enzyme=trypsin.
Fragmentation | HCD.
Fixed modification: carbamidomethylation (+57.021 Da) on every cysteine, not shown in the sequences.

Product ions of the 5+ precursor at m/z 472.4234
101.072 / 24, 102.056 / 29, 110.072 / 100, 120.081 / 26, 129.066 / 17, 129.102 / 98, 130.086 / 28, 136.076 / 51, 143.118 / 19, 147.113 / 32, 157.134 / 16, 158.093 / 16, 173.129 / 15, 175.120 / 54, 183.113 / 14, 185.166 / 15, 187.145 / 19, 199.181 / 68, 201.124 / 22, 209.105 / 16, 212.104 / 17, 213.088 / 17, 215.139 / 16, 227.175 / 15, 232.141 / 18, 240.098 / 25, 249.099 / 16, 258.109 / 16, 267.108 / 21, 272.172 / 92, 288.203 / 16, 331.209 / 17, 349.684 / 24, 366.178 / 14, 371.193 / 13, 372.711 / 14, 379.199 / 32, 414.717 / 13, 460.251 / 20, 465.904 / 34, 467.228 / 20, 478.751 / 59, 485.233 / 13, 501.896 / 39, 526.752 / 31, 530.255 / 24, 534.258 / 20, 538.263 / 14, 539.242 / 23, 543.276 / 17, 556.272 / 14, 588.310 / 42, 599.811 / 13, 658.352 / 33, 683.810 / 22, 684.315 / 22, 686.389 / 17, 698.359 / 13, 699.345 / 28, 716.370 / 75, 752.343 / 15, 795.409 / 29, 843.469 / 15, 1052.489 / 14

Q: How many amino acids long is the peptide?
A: The peptide is 20 residues long.

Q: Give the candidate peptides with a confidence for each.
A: QEINAAVEHAENPCHKEEPR
Conf.: confident
Other possibilities: -

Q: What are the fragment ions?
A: 175.12 y(1), 272.17 y(2), 530.26 y(4), 658.35 y(5), 795.41 y(6), 1052.49 y(8), 526.75 y(8)(2+), 683.81 y(11)(2+), 752.34 y(12)(2+), 501.90 y(12)(3+), 258.11 b(2), 371.19 b(3), 485.23 b(4), 556.27 b(5), 158.09 y(1)-NH3, 240.10 b(2)-H2O, 467.23 b(4)-H2O, 538.26 b(5)-H2O, 539.24 b(5)-NH3, 101.07 a(1), 366.18 internal-VEH, 102.06 immonium E, 110.07 immonium H, 684.32 y(11)(2+) 13C

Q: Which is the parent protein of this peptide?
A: TBC1 domain family member 31 (TBC1D31, Q96DN5), residues 976 to 995.

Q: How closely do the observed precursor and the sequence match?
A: From the calculated m/z, 472.4236, an error of -0.5 ppm follows.

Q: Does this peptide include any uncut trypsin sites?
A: Cleavage was missed after K16, for a total of 1.